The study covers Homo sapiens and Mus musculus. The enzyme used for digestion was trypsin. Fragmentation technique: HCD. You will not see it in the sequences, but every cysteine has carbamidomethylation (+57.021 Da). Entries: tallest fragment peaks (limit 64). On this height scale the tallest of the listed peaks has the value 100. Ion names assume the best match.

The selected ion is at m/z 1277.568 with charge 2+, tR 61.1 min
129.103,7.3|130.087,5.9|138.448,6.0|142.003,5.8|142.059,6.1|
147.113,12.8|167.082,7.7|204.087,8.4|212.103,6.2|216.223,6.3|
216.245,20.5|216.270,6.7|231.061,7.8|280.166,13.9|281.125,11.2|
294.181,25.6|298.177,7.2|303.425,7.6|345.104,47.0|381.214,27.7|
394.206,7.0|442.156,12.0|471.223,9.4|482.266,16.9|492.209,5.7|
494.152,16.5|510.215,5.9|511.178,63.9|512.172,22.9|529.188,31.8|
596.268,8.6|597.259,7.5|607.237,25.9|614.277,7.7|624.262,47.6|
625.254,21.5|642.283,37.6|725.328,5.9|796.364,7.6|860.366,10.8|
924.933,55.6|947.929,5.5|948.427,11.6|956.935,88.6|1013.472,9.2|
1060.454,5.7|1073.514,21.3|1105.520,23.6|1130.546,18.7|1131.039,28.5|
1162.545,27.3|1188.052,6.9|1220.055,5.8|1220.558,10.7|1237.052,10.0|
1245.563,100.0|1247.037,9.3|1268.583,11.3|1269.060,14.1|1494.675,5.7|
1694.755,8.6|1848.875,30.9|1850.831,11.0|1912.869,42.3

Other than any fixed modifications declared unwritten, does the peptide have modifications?
Yes. Modification entry: oxidation on M17.

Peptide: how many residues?
Residues: 22.

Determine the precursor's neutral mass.
Using (m/z − 1.00728) × 2, the mass is 2553.121 Da.

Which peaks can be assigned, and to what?
147.113 y1+ | 294.181 y2+ | 381.214 y3+ | 482.266 y4+ | 860.366 y7+ | 1060.454 y9+ | 1013.472 y17++ | 1105.520 y19++ | 1162.545 y20++ | 1220.055 y21++ | 231.061 b2+ | 345.104 b3+ | 442.156 b4+ | 529.188 b5+ | 642.283 b6+ | 1268.583 b11+ | 1494.675 b13+ | 1694.755 b15+ | 1912.869 b17+ | 956.935 b17++ | 129.103 y1-H2O+ | 130.087 y1-NH3+ | 725.328 y6-CH4SO+ | 796.364 y7-CH4SO+ | 1073.514 y19-CH4SO++ | 1130.546 y20-CH4SO++ | 1188.052 y21-CH4SO++ | 511.178 b5-H2O+ | 512.172 b5-NH3+ | 624.262 b6-H2O+ | 625.254 b6-NH3+ | 947.929 b17-H2O++ | 948.427 b17-NH3++ | 614.277 a6+ | 1245.563 parent-CH4SO++ | 1269.060 parent-NH3++ | 212.103 internal NP | 280.166 internal PSL-H2O | 298.177 internal PSL | 471.223 internal PPFE | 1131.039 y20-CH4SO++ 13C | 1220.558 y21++ 13C

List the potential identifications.
DDNPSLPPFERPEAEAM(ox)CTSFK
Conf.: 99%

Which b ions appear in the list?
b2, b3, b4, b5, b6, b11, b13, b15 and b17.

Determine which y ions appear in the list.
y1, y2, y3, y4, y7, y9, y17, y19, y20 and y21.

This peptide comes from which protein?
Albumin (Alb, P07724, Mus musculus), residues 131 to 152.